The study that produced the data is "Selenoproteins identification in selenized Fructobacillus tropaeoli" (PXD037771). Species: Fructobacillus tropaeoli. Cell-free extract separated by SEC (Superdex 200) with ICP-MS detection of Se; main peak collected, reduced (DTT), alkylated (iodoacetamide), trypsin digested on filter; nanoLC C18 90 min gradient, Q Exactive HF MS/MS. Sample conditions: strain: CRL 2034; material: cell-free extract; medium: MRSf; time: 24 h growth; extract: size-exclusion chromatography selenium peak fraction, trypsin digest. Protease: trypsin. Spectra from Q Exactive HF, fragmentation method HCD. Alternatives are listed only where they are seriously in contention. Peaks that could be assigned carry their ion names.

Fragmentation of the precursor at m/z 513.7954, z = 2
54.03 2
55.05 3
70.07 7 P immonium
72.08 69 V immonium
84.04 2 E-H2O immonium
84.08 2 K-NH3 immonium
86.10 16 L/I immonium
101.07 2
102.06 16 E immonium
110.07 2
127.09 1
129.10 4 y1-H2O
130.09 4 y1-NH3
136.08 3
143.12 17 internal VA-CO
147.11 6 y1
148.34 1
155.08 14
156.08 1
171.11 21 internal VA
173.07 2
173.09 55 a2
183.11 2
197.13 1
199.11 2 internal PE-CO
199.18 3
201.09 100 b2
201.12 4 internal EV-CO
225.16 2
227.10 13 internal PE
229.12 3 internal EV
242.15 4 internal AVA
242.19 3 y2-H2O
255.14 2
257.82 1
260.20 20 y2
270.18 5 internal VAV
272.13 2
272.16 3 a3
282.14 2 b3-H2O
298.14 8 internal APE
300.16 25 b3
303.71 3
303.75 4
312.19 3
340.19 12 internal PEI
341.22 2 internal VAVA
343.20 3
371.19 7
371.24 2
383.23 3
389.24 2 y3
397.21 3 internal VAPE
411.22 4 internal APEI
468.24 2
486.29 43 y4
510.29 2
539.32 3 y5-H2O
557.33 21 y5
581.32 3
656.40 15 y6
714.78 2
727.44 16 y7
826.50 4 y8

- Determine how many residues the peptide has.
  Length: 10 residues.

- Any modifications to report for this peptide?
  Nope.

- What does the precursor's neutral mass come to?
  Evaluating 2 × (m/z − 1.00728) gives 1025.576 Da.

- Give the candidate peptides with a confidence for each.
  AEVAVAPEIK
Confidence: 99%
Other candidates: n/a

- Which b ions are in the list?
  b2 and b3.